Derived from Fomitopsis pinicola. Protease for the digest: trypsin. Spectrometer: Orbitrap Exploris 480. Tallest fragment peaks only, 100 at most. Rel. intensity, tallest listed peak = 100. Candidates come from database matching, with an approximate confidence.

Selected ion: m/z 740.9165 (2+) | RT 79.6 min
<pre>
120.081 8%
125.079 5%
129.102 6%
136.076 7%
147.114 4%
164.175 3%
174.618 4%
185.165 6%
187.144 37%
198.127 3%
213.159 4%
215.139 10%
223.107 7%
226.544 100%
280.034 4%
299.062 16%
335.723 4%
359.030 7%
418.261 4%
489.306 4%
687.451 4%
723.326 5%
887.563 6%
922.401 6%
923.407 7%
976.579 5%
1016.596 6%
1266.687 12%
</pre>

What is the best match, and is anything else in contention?
* TISYESLVVATGLK | high, 99%

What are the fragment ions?
129.102 y1-H2O; 136.076 Imm-Y; 147.114 y1; 187.144 a2; 215.139 b2; 418.261 y4; 489.306 y5; 687.451 y7; 887.563 y9; 1016.596 y10; 1266.687 y12

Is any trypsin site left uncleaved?
None present.

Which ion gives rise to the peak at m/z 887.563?
That's y9 at m/z 887.563, in other words the last 9 residues (SLVVATGLK), charge 1+.